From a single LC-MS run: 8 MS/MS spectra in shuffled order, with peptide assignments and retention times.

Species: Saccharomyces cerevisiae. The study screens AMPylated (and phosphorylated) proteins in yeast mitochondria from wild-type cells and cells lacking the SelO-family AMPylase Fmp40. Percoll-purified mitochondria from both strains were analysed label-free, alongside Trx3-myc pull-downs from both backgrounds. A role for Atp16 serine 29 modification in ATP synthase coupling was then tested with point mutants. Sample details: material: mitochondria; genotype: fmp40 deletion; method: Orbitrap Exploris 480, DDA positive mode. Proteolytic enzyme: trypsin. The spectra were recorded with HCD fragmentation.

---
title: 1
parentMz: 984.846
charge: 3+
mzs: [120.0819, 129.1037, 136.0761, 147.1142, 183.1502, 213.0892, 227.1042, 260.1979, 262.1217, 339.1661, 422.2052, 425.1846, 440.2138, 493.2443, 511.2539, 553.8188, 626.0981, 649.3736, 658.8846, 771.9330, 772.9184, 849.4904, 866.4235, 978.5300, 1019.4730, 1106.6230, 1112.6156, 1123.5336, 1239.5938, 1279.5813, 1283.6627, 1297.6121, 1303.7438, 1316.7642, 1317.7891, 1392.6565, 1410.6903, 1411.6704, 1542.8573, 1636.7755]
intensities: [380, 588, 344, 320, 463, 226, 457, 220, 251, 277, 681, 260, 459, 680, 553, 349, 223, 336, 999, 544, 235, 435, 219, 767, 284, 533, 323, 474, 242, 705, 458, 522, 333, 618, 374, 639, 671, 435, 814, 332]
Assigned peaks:
658.88 y11²⁺
1542.86 y13
978.53 y8
1279.58 b12-H2O
422.21 b4-H2O
493.24 b5-H2O
1410.69 b13
1392.66 b13-H2O
1316.76 y11
129.10 y1-H2O
511.25 b5
771.93 y13²⁺
1106.62 y9
1297.61 b12
1123.53 b10
440.21 b4
227.10 PE internal
849.49 y7
120.08 immonium F
553.82 y9²⁺
649.37 y5
1636.78 b15
147.11 y1
339.17 b3
262.12 FN internal
260.20 y2
866.42 b8
ID: [Gln->pyro-Glu]-QNITAFAHEQSSIPEPLKESIFNQLK (99%)
Elution time: 77.3 minutes

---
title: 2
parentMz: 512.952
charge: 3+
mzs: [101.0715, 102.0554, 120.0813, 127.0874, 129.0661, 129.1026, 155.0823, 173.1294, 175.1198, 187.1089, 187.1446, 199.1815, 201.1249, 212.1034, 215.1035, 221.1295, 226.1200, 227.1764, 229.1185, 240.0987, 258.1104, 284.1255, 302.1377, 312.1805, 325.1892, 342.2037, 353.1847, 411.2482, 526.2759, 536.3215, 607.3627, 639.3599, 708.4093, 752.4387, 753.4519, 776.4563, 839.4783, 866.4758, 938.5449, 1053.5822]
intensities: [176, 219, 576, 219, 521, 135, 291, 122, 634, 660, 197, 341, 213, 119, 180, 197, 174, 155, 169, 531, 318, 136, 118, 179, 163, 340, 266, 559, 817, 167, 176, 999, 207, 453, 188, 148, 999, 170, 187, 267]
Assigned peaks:
639.36 y5
839.48 y7
526.28 y4
187.11 VS internal
175.12 y1
411.25 y3
240.10 b2-H2O
752.44 y6
199.18 LL-CO internal
342.20 LLD internal
258.11 b2
1053.58 y9
353.18 b3-H2O
102.06 a1
201.12 SL internal
938.54 y8
215.10 DV internal
312.18 y2
101.07 immonium Q
229.12 LD internal
227.18 LL internal
284.13 DVS-H2O internal
173.13 SL-CO internal
302.14 DVS internal
ID: EQLLDVSLLDVHR (99%)
Elution time: 61.4 minutes

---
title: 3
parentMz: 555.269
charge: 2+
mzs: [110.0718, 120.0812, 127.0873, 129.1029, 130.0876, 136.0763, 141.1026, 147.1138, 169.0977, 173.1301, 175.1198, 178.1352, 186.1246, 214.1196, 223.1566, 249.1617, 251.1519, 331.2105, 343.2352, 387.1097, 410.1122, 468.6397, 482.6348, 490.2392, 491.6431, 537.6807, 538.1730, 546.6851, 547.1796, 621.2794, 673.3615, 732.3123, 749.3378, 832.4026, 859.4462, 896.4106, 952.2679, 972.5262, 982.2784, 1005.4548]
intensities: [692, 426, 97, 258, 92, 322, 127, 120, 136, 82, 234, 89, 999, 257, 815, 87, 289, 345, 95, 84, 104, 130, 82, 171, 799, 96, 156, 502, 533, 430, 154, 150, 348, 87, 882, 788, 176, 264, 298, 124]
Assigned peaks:
186.12 a2
896.41 y7
621.28 y5
120.08 immonium F
749.34 y6
214.12 b2
175.12 y1
490.24 y4
732.31 y6-NH3
ID: NVFQMNSNR (90%)
Further peaks fit a co-eluting peptide: HIWINDGVR, charge 2, m/z 555.30; its peaks: b2 251.15, y3 331.21, y6 673.36, y7 859.45, y8 972.53
Elution time: 27.1 minutes

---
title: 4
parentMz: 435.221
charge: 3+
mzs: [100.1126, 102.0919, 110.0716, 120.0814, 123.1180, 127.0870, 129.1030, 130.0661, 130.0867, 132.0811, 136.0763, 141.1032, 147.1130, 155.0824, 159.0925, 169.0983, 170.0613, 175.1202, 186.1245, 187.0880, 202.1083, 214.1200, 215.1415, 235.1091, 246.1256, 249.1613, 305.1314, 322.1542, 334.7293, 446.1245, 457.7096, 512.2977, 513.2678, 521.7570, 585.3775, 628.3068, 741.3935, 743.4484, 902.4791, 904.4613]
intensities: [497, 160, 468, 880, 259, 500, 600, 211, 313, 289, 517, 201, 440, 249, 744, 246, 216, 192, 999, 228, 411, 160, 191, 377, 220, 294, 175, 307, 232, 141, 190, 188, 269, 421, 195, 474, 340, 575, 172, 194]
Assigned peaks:
186.12 a2
159.09 immonium W
129.10 y1-H2O
136.08 immonium Y
628.31 y6
110.07 immonium H
147.11 y1
741.39 y7
130.09 y1-NH3
904.46 y8
214.12 b2
ID: NVWYIDGAHTK (99%)
Elution time: 33.0 minutes

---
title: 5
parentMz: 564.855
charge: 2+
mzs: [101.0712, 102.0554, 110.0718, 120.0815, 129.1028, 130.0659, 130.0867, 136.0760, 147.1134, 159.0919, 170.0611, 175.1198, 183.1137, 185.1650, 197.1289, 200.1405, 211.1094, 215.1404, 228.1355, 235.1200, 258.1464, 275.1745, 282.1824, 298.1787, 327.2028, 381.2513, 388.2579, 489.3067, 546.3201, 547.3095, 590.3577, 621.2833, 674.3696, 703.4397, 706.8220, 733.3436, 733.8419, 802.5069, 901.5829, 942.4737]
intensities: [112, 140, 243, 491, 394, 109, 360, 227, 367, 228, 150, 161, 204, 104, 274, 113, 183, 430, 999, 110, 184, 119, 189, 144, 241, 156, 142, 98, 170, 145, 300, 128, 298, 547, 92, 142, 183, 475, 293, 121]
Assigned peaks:
228.14 b2
703.44 y6
802.51 y7
215.14 LT internal
129.10 y1-H2O
147.11 y1
130.09 y1-NH3
590.36 y5
901.58 y8
197.13 LT-H2O internal
327.20 b3
258.15 y2-NH3
211.11 b2-NH3
388.26 y3
275.17 y2
200.14 a2
101.07 immonium Q
489.31 y4
ID: LNVVLTTLQK (99%)
Elution time: 48.0 minutes

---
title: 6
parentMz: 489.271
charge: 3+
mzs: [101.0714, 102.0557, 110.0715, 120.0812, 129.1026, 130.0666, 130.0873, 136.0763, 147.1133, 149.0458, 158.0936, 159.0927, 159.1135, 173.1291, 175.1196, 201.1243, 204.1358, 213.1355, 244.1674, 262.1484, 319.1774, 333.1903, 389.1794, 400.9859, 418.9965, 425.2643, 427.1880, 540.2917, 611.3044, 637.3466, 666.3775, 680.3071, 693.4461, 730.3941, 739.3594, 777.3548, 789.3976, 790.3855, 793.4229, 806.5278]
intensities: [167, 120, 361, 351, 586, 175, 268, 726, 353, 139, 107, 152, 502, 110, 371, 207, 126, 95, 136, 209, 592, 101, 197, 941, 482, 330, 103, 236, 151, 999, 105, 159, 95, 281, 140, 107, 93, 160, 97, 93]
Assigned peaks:
637.35 y5
319.18 y5²⁺
175.12 y1
110.07 immonium H
425.26 y3
730.39 b7
540.29 y4
159.09 immonium W
158.09 y1-NH3
213.14 y3²⁺
ID: KGIWSTGVPDHIR (99%)
Elution time: 31.0 minutes

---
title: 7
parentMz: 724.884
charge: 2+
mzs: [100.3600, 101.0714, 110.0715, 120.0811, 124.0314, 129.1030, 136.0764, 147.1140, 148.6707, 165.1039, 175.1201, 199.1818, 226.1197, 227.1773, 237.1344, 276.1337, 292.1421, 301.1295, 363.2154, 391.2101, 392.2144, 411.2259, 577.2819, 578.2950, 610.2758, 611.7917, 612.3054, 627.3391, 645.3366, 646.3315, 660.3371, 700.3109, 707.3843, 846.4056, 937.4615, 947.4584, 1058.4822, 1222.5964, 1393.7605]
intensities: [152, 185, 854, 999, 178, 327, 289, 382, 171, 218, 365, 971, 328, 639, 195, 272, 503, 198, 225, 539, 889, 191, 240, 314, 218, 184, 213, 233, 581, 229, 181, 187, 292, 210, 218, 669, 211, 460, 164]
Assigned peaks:
120.08 immonium F
199.18 a2
110.07 immonium H
947.46 y8
227.18 b2
645.34 y5
1222.60 y10
147.11 y1
129.10 y1-H2O
136.08 immonium Y
276.13 FQ internal
1058.48 y9-NH3
846.41 y7
301.13 HY internal
411.23 y3
101.07 immonium Q
611.79 y10²⁺
ID: ILFQTSNPHYTK (99%)
Elution time: 27.0 minutes

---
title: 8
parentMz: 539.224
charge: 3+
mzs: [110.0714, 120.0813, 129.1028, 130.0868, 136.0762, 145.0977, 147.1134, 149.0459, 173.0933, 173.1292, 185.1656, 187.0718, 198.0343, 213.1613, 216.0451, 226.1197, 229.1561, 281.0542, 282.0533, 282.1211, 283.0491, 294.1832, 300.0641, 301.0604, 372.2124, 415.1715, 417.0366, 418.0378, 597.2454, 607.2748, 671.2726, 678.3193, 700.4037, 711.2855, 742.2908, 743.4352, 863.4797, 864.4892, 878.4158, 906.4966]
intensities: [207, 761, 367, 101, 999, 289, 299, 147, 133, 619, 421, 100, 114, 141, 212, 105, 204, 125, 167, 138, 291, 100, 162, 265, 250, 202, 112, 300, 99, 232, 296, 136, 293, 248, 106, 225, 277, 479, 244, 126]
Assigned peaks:
136.08 immonium Y
120.08 immonium F
129.10 y1-H2O
147.11 y1
671.27 y5
711.29 b6
607.27 y5-CH4SO
110.07 immonium H
282.12 b3
130.09 y1-NH3
294.18 y2
597.25 b5
ID: SGHWENYADDM[Oxidation]FK (99%)
Elution time: 31.9 minutes